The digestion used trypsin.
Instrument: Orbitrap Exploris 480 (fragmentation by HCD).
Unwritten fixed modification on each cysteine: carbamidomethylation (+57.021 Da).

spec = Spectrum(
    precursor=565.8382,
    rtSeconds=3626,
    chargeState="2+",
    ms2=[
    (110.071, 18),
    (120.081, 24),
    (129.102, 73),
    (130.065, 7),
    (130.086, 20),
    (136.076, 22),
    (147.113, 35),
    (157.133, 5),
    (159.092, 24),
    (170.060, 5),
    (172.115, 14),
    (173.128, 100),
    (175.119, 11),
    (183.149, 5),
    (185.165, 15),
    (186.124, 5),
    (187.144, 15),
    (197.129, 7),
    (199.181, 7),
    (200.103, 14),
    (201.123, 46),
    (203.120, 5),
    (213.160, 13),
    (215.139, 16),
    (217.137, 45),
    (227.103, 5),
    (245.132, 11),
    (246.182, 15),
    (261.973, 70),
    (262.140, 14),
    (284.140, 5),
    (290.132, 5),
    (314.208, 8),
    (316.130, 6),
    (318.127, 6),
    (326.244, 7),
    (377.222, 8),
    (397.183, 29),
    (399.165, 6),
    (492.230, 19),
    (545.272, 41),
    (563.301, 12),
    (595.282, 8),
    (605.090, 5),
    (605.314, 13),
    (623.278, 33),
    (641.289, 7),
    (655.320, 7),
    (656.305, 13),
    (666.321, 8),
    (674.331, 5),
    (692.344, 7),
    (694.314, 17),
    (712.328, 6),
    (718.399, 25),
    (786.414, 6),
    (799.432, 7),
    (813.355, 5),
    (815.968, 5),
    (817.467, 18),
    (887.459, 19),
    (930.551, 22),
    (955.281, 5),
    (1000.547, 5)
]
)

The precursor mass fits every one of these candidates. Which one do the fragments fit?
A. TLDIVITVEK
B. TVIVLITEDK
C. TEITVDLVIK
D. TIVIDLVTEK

B fits best. Matches (b and y ions) = 2 for A, 9 for B, 1 for C and 4 for D.

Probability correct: 0.99
Marked peaks:
- y1-H2O, 129.102
- y1-NH3, 130.086
- y1, 147.113
- a2, 173.128
- b2, 201.123
- y2, 262.140
- b3, 314.208
- internal-IVL, 326.244
- y4, 492.230
- y5, 605.314
- y6, 718.399
- y7, 817.467
- y8, 930.551
Probably co-isolated: MITIQPWDK/2 at m/z 566.30, with b2 245.132, y4 545.272, y6 786.414, y7 887.459, y8 1000.547